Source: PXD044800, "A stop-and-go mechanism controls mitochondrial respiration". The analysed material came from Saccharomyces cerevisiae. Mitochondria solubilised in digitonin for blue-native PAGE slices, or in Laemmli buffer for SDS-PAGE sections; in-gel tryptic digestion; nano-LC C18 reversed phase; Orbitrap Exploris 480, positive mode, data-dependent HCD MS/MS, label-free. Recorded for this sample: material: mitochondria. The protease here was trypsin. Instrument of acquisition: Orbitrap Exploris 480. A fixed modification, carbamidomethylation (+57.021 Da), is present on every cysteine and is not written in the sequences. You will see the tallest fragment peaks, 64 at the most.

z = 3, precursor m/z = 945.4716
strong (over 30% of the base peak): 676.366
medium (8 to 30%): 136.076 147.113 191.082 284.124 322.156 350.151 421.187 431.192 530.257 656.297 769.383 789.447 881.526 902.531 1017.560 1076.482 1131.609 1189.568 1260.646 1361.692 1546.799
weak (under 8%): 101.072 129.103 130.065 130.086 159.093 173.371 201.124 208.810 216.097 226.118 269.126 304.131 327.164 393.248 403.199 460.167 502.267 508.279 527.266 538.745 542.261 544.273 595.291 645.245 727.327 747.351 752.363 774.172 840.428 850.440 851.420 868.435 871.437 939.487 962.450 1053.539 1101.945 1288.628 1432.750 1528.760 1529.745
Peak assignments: 147.113 -> y1 +K, 393.248 -> y3 +FV, 508.279 -> y4 +D, 676.366 -> y6 +PA, 789.447 -> y7 +L, 902.531 -> y8 +L, 1017.560 -> y9 +D, 1131.609 -> y10 +N, 1260.646 -> y11 +E, 1361.692 -> y12 +T, 1432.750 -> y13 +A, 1546.799 -> y14 +N, 350.151 -> b2 +YW, 421.187 -> b3 +A, 747.351 -> b6 +PQT, 962.450 -> b8 +SQ, 1076.482 -> b9 +N, 1189.568 -> b10 +L, 1288.628 -> b11 +V, 129.103 -> y1-H2O, 130.086 -> y1-NH3, 1528.760 -> y14-H2O, 1529.745 -> y14-NH3, 322.156 -> a2, 216.097 -> internal-SQ, 226.118 -> internal-PQ, 284.124 -> internal-PAD, 327.164 -> internal-PQT, 431.192 -> internal-TSQN, 460.167 -> internal-TEND, 542.261 -> internal-PQTSQ, 656.297 -> internal-PQTSQN, 101.072 -> immonium Q, 136.076 -> immonium Y, 159.093 -> immonium W
Candidate peptides:
* YWAPQTSQNLVNATENDLLPADFVK: 0.99
Precursor error: +0.2 ppm | Matched intensity: 71% | Bonds covered: 18 of 24 | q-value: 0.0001 | Order taken from the database: Y1-W2, P4-T6, S7-Q8, P20-A21, F23-V24